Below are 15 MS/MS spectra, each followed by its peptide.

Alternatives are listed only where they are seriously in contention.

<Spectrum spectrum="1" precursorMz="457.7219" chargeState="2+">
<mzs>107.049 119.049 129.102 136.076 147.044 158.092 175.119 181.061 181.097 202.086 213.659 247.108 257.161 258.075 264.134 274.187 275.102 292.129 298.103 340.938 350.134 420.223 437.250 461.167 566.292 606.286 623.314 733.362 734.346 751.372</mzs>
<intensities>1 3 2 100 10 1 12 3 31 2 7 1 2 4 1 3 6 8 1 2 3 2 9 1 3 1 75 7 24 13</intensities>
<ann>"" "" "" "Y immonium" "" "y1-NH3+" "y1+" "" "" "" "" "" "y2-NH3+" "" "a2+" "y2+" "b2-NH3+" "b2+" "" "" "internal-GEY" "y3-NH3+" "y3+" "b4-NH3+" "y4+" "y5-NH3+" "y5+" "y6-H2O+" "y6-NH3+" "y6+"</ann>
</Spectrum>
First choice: YQGEYVR
Confidence in the match: almost certain, 99%
Modified residues: none
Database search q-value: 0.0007

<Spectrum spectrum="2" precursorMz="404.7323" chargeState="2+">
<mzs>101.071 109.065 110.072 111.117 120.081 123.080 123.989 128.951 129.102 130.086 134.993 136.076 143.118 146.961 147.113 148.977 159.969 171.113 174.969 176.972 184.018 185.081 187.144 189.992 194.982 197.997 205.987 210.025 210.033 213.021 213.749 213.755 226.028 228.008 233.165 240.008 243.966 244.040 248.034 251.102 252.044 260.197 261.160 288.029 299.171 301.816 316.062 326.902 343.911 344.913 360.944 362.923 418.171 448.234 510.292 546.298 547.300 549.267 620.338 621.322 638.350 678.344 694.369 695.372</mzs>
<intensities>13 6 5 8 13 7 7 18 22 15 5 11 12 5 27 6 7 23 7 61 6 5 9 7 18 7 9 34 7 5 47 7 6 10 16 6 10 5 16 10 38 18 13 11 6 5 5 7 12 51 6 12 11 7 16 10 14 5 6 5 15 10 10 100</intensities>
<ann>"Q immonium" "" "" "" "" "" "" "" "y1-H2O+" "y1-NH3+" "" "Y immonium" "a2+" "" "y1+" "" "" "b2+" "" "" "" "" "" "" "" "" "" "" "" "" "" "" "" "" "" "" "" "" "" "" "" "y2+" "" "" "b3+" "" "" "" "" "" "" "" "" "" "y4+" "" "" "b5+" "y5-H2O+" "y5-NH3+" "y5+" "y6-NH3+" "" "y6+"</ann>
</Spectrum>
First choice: LGQSYIK
Confidence in the match: almost certain, 99%
Modified residues: none
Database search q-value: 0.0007

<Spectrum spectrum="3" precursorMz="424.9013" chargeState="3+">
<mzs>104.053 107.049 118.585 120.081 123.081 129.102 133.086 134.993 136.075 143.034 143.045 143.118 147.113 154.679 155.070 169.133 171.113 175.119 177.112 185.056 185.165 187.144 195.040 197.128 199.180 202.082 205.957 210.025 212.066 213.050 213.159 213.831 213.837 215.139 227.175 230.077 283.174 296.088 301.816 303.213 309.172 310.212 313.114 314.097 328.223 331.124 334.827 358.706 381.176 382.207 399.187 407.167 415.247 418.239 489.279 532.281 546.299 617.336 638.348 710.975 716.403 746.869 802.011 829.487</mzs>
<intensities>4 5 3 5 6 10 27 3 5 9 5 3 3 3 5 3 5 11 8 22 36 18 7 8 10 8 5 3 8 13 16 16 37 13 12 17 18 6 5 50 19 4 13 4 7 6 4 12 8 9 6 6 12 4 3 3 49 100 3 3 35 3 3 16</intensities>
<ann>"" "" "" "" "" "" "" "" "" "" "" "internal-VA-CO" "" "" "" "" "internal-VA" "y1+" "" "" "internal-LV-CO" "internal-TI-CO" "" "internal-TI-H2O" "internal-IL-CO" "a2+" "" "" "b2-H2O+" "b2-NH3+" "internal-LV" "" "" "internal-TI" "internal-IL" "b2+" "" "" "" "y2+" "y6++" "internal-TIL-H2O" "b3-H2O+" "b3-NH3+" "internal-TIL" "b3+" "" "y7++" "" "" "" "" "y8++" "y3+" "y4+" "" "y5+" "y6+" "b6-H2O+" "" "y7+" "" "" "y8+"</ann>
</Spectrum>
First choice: DNTILVAGADKR
Confidence in the match: almost certain, 99%
Modified residues: none
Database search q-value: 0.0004

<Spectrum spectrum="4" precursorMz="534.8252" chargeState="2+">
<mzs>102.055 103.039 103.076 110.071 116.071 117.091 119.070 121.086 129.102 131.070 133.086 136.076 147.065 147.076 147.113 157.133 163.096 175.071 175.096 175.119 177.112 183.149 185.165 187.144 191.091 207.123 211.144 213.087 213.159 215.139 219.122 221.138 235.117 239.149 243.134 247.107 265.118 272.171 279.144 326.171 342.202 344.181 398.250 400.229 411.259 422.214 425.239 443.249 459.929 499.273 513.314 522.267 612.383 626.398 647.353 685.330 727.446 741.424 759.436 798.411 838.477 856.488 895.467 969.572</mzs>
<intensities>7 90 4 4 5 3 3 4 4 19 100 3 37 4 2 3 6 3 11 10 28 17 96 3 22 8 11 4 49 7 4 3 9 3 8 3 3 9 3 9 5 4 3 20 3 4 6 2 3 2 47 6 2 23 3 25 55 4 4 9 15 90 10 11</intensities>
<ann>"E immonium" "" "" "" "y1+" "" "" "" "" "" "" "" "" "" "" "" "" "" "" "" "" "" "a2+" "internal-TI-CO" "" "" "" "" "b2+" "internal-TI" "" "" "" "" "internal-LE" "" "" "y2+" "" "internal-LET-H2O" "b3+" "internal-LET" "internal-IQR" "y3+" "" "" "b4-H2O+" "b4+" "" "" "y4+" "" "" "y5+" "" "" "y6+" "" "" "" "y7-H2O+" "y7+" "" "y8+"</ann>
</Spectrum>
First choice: VLETIIQRP
Confidence in the match: almost certain, 99%
Modified residues: none
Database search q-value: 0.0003

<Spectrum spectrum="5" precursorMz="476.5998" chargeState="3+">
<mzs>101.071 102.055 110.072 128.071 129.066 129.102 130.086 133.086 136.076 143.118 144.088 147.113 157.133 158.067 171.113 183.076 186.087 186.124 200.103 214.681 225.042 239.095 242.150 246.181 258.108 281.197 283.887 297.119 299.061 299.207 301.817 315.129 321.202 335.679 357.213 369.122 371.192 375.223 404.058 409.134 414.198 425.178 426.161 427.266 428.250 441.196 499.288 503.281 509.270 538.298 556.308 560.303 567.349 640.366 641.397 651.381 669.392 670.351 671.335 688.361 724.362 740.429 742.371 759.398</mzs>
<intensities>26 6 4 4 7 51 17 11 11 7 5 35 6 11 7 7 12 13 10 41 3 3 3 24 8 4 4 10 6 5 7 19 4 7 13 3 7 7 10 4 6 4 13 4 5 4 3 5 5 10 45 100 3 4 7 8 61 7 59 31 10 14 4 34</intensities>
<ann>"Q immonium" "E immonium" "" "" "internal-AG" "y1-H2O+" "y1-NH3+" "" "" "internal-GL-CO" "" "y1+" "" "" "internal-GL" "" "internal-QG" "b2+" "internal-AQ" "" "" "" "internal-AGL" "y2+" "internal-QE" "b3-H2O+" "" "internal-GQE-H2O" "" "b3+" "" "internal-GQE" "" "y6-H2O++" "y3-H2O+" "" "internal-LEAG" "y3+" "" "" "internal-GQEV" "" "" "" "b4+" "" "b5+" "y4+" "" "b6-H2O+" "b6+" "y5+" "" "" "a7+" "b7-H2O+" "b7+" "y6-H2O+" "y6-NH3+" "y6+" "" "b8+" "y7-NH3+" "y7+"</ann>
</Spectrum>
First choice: GKLEAGLAQGQEVK
Confidence in the match: almost certain, 99%
Modified residues: none
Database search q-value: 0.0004

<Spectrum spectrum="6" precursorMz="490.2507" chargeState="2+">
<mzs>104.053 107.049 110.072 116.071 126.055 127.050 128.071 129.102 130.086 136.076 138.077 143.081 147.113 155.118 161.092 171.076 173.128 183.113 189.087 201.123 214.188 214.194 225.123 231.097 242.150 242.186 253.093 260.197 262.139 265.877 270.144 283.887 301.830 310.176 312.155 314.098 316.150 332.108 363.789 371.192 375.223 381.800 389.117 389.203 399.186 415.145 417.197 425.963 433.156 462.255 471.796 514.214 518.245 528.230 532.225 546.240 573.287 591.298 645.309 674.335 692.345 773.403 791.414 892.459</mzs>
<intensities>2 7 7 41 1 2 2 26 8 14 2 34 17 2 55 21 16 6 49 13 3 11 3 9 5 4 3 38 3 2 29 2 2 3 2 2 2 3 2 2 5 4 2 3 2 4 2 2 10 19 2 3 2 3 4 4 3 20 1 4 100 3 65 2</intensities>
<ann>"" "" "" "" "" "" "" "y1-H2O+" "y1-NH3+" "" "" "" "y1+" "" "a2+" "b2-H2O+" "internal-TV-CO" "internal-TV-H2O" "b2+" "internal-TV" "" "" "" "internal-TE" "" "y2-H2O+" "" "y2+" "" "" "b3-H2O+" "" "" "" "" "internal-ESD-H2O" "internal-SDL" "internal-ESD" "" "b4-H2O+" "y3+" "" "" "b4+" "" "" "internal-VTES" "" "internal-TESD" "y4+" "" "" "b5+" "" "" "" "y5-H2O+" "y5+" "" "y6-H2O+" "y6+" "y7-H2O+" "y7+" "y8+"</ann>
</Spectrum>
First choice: STVTESDLK
Confidence in the match: almost certain, 99%
Modified residues: none
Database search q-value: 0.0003

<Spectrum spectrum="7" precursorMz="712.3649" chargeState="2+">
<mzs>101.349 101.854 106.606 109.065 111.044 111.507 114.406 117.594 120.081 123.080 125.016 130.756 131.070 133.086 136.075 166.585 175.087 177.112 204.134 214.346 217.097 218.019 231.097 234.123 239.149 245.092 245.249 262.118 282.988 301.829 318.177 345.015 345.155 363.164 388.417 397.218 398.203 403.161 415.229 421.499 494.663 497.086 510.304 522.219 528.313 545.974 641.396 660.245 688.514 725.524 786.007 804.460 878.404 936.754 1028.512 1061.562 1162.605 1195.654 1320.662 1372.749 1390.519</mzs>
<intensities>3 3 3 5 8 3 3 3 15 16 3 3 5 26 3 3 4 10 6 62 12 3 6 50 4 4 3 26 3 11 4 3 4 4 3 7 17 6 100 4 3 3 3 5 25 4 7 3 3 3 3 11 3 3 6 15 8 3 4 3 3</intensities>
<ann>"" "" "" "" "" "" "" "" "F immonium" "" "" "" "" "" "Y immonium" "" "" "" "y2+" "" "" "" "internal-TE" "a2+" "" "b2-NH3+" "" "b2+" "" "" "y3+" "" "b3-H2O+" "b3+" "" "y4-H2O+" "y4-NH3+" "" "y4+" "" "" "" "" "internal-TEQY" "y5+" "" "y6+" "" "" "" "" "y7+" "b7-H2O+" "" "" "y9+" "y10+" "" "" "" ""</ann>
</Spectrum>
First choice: NFTEQYILPNGK
Confidence in the match: almost certain, 99%
Modified residues: none
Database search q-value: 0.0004

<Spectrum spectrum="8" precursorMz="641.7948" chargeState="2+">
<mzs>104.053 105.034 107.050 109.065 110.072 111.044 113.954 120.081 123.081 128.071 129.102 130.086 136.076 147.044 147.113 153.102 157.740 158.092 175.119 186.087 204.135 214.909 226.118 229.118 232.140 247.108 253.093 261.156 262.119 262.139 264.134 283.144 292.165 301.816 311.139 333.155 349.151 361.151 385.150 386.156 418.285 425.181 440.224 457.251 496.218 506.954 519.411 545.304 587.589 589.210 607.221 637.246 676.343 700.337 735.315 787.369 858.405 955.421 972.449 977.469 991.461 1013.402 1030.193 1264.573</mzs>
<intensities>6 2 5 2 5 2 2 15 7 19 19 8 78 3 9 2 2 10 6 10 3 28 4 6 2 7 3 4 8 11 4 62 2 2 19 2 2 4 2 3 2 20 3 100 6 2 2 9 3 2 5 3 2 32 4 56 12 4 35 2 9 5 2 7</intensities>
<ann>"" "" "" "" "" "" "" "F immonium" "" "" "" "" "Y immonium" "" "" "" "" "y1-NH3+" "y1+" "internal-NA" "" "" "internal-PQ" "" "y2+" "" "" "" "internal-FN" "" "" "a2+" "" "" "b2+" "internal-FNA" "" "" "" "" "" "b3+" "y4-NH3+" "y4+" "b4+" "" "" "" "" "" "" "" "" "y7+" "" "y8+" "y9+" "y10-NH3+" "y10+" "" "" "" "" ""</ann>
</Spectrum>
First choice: YFNASGADPQGR
Confidence in the match: almost certain, 99%
Modified residues: none
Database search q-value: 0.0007

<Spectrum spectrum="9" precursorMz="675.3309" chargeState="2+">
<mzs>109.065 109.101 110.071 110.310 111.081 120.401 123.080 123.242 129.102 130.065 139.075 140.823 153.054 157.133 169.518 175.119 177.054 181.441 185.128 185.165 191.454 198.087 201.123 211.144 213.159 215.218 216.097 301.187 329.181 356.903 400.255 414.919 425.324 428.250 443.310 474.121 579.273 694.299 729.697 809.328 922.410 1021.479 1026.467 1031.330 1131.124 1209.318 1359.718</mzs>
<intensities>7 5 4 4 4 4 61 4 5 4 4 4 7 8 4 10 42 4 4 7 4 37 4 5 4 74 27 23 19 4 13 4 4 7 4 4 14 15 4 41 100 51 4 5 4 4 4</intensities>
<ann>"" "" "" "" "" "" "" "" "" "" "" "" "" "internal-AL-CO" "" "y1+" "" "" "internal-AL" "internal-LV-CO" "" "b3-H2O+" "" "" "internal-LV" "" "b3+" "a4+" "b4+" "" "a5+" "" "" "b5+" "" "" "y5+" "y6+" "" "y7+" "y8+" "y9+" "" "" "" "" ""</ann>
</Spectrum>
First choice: GSALVIDDSSTER
Confidence in the match: almost certain, 99%
Modified residues: none
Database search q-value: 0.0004

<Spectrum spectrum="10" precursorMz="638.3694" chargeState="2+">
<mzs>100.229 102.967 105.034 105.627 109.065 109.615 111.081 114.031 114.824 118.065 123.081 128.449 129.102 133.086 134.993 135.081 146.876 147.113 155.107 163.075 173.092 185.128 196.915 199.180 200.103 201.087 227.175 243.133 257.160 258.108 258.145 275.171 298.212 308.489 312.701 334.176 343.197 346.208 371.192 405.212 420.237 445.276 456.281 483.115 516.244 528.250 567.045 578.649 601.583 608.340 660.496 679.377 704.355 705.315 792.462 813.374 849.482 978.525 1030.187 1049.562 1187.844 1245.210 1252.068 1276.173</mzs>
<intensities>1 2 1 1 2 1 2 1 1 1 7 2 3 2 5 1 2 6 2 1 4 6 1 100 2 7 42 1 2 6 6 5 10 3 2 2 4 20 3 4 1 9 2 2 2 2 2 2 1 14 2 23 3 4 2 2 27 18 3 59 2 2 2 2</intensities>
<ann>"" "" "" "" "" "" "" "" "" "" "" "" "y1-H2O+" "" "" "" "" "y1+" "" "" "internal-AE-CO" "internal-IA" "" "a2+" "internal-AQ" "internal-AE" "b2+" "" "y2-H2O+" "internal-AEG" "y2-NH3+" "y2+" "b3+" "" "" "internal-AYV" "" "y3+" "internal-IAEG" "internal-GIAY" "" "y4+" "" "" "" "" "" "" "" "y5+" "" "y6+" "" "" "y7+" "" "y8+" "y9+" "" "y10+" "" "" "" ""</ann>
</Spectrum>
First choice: LIAEGIAYVAQK
Confidence in the match: almost certain, 99%
Modified residues: none
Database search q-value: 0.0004

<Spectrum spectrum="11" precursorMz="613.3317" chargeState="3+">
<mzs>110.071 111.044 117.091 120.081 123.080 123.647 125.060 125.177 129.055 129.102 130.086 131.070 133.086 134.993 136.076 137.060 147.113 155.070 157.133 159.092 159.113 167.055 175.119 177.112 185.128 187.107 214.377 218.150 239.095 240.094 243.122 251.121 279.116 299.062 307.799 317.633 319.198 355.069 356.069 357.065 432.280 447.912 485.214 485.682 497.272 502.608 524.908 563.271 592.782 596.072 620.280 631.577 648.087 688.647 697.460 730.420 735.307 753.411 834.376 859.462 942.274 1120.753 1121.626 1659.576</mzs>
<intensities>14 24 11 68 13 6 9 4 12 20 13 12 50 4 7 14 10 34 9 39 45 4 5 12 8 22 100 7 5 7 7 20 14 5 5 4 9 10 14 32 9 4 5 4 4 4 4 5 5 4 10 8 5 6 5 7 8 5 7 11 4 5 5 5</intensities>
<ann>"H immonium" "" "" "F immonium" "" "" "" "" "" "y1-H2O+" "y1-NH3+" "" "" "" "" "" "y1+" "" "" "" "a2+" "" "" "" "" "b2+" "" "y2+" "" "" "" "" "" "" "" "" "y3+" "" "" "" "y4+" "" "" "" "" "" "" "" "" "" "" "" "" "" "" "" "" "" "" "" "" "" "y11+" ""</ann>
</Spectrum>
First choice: SVFPGTQGGPLEHVITAK
Confidence in the match: highly likely, 90%
Modified residues: none
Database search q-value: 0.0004

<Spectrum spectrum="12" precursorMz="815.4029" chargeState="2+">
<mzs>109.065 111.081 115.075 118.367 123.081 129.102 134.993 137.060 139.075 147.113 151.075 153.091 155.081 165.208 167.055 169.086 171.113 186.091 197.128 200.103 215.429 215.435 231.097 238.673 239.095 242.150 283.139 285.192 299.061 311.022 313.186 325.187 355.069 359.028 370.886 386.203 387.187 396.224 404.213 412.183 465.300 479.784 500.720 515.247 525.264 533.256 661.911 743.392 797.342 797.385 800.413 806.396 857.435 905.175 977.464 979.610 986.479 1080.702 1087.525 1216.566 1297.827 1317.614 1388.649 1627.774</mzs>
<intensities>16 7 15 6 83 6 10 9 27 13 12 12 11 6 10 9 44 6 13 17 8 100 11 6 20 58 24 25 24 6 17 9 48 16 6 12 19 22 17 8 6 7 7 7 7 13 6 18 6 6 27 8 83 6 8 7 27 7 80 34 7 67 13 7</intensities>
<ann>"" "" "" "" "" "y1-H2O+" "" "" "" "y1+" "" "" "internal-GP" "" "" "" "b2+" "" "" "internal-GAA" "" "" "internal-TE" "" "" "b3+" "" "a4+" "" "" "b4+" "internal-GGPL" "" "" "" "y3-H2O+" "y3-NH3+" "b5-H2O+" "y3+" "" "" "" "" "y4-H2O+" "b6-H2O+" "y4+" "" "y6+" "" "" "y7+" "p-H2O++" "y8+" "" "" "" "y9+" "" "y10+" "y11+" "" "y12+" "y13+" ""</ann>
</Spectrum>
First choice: IGAATETEGGPLEQEK
Confidence in the match: almost certain, 99%
Modified residues: none
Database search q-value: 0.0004

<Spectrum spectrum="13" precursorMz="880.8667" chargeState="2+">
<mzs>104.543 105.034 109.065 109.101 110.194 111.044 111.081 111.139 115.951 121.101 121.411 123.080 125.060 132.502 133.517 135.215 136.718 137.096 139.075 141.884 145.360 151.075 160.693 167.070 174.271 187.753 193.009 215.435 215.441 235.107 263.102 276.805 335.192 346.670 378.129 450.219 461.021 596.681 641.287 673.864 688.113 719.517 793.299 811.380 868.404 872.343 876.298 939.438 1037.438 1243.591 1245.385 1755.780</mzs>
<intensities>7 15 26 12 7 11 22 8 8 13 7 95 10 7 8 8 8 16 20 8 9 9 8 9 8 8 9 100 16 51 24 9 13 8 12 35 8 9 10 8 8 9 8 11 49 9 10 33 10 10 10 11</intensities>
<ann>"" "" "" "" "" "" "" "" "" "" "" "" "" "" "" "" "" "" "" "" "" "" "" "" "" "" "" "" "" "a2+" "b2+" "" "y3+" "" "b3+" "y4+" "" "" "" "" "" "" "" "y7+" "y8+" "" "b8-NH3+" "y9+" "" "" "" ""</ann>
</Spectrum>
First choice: DFDDSNQAGDFVDSTK
Confidence in the match: highly likely, 90%
Modified residues: none
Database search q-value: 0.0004

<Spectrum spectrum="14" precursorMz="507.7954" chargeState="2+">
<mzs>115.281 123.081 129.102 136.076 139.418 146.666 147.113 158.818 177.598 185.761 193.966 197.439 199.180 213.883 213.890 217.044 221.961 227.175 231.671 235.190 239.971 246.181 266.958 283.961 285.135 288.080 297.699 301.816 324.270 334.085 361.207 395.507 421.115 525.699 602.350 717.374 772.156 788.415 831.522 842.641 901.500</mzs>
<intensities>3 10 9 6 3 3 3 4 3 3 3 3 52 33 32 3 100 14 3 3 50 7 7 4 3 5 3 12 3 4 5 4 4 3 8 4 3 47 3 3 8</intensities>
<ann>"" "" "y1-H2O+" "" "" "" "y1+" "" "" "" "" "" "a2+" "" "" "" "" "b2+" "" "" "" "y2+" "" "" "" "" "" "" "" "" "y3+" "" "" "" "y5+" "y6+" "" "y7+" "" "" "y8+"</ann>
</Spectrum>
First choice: LLADLQDVK
Confidence in the match: almost certain, 99%
Modified residues: none
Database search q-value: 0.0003

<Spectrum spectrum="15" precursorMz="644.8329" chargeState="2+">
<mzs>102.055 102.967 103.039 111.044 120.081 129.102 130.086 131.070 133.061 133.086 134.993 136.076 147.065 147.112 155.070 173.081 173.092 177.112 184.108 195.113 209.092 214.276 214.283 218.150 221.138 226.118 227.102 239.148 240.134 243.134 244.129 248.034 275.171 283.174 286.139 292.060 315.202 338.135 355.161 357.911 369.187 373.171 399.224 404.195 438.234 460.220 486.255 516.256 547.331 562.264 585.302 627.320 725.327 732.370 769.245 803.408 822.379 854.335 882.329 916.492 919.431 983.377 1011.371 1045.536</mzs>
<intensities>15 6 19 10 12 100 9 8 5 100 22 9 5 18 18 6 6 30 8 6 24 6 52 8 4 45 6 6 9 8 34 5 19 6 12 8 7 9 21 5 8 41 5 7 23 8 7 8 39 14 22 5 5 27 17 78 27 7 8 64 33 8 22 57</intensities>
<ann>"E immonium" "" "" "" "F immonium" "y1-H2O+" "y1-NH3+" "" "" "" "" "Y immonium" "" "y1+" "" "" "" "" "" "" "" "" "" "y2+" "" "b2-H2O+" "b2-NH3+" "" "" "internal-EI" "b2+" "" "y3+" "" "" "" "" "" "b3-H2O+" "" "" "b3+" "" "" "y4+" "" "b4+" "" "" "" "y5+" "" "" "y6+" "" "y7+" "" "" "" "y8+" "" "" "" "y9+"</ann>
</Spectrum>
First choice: DKEIAFFYGAK
Confidence in the match: almost certain, 99%
Modified residues: none
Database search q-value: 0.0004

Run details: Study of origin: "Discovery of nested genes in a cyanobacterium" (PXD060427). The sample analysed here came from Synechocystis sp. PCC 6803. The study combined ribosome profiling and deep proteomics to identify nested genes in the cyanobacterium Synechocystis sp. PCC 6803. FLAG-tagged proteins, including nested-gene products and their host-gene products, with sfGFP-FLAG as control, were expressed from a rhamnose-inducible plasmid and subjected to anti-FLAG co-immunoprecipitation in triplicate. Protein digestion was performed with trypsin. Mass spectrometer used: Q Exactive HF. These are deconvoluted peaks, so an ion of higher charge, the precursor included, can appear at its 1+ m/z.